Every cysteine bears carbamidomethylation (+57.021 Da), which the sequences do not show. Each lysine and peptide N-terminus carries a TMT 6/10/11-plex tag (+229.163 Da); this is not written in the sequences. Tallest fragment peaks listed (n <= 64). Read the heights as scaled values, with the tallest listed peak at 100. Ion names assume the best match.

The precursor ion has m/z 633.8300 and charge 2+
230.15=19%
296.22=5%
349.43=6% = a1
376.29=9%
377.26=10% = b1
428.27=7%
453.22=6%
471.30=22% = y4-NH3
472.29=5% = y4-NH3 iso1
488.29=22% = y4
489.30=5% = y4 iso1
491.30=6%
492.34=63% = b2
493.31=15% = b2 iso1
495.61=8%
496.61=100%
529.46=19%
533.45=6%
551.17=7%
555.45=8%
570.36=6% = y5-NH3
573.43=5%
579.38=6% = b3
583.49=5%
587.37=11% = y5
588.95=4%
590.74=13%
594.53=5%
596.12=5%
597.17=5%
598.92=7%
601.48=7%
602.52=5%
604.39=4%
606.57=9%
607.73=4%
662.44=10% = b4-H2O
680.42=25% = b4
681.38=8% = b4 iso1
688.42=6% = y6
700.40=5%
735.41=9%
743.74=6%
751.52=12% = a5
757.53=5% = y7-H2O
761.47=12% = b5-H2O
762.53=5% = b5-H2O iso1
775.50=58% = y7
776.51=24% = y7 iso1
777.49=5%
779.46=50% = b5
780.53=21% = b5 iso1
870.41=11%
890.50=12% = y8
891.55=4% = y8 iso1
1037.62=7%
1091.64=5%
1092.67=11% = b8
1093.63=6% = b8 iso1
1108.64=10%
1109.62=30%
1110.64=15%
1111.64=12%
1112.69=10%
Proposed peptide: FDSTVPSER
Chance of being right: 99%
Precursor mass error: -0.0 ppm; Observed mass: 1265.645 Da

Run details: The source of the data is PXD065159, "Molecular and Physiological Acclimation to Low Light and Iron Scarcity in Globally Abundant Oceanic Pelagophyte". This one is from Pelagomonas calceolata. Sample conditions: strain: CCMP1756; material: cells; medium: Aquil synthetic seawater; mixed conditions: iron replete, deplete and resupply at high and low light, day and night, plus pooled reference; fraction: 4. Enzyme used for proteolysis: trypsin. Fragmentation by CID; spectra measured on LTQ Orbitrap Velos. MS2 resolution: low (0.5 m/z tolerance).